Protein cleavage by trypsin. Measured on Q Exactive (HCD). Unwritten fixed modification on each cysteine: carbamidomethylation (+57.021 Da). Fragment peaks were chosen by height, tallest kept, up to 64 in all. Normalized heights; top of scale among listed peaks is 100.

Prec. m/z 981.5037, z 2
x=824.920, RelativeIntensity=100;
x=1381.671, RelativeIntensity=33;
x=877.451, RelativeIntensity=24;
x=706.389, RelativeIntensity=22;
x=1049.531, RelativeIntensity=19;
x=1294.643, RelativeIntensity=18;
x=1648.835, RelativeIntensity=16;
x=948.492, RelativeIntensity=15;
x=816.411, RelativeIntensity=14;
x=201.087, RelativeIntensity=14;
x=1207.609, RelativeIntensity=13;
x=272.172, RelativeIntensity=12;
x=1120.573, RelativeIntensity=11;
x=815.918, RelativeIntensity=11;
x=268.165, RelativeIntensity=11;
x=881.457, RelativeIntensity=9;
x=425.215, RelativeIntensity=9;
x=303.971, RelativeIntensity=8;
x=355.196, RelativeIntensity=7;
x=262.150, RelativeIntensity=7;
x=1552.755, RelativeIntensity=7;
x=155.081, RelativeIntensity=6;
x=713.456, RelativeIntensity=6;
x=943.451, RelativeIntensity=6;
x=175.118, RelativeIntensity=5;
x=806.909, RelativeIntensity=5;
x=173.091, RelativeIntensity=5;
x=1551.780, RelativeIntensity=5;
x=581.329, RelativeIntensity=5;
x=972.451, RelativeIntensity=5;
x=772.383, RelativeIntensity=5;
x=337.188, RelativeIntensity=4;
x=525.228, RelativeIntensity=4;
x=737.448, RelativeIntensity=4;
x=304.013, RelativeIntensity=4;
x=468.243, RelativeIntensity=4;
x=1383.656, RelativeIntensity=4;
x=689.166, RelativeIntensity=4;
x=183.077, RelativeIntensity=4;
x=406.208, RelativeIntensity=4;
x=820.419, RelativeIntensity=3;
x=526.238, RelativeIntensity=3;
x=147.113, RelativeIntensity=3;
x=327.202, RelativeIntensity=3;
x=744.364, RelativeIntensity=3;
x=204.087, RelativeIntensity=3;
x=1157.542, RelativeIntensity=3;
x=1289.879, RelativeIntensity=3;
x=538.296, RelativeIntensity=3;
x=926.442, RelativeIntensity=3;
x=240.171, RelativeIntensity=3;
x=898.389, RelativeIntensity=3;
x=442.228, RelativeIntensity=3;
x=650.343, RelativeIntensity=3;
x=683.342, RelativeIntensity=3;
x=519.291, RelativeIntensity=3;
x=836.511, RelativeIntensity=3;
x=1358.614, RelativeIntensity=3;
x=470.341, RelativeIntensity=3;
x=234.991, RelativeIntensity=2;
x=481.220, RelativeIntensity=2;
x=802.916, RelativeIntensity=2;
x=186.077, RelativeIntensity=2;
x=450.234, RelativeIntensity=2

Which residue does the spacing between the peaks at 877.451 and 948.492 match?
They sit 71.041 apart, and that matches alanine (A) (residue mass 71.037).

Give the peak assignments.
155.081 -> internal PG; 173.091 -> a2; 175.118 -> y1; 183.077 -> b2-H2O; 201.087 -> b2; 262.150 -> y2; 268.165 -> internal LPG; 355.196 -> internal PGLS; 425.215 -> y3; 442.228 -> internal PGLSS; 450.234 -> b5-H2O; 468.243 -> b5; 538.296 -> y4; 581.329 -> b6; 650.343 -> b7-H2O; 706.389 -> y6; 815.918 -> y17-H2O^2; 816.411 -> y17-NH3^2; 820.419 -> y7; 824.920 -> y17^2; 877.451 -> y8; 881.457 -> y18^2; 948.492 -> y9; 1049.531 -> y10; 1120.573 -> y11; 1207.609 -> y12; 1294.643 -> y13; 1381.671 -> y14; 1551.780 -> y16; 1648.835 -> y17

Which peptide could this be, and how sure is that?
EALPGLSSSATAGNPALYSR
Reliability: 99%
Alternative assignments: none

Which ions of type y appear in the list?
y1, y2, y3, y4, y6, y7, y8, y9, y10, y11, y12, y13, y14, y16, y17 and y18.